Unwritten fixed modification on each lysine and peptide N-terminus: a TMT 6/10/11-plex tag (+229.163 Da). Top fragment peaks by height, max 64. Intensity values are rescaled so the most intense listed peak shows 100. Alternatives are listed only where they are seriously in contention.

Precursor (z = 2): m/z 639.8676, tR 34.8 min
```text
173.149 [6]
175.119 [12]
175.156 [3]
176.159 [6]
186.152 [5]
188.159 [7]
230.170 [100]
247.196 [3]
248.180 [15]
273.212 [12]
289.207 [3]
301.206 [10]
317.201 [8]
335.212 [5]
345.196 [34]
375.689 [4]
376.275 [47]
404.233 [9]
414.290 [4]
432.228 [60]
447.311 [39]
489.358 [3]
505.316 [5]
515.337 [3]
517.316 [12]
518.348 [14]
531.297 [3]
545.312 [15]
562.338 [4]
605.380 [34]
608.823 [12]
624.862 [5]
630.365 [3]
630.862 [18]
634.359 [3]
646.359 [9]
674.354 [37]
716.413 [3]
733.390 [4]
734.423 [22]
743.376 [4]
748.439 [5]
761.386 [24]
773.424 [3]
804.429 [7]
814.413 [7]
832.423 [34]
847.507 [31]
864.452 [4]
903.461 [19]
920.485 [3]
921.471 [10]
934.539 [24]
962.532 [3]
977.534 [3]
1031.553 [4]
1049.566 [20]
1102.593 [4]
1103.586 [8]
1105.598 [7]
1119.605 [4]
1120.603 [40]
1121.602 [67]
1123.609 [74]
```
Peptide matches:
- SDVSVDAK - 99%
Chemical formula: C49[13C]8H97N11[15N]2O19
Share of listed intensity explained: 41%
Bond coverage: 6 of 7
From protein: LD35843p (Dmel\CG8187, Q7K1W5)
Taxon: Drosophila melanogaster
Neutral mass: 1277.721 Da
Order taken from the database: S4-V5
Ions assigned: 230.170 -> whole tag, 289.207 -> a1, 317.201 -> b1, 376.275 -> y1, 404.233 -> a2, 432.228 -> b2, 447.311 -> y2, 531.297 -> b3, 545.312 -> y3-NH3, 562.338 -> y3, 630.862 -> p-H2O++, 748.439 -> y5, 804.429 -> a6, 814.413 -> b6-H2O, 832.423 -> b6, 847.507 -> y6, 903.461 -> b7, 962.532 -> y7

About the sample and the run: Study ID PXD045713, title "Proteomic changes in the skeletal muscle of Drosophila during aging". Taxon: Drosophila melanogaster. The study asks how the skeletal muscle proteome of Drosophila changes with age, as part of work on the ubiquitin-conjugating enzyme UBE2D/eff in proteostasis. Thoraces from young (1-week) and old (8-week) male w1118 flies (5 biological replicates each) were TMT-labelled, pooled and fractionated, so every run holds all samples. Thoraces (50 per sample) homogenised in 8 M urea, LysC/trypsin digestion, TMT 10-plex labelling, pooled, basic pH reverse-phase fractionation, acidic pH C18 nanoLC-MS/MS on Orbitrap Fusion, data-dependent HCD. The sample: run type: fraction series; strain: w1118; material: thorax (skeletal muscle), male; mixed conditions: age 1 week and 8 weeks; fraction: 4. Digested with trypsin. Fragment spectra were generated by HCD and measured on Orbitrap Fusion.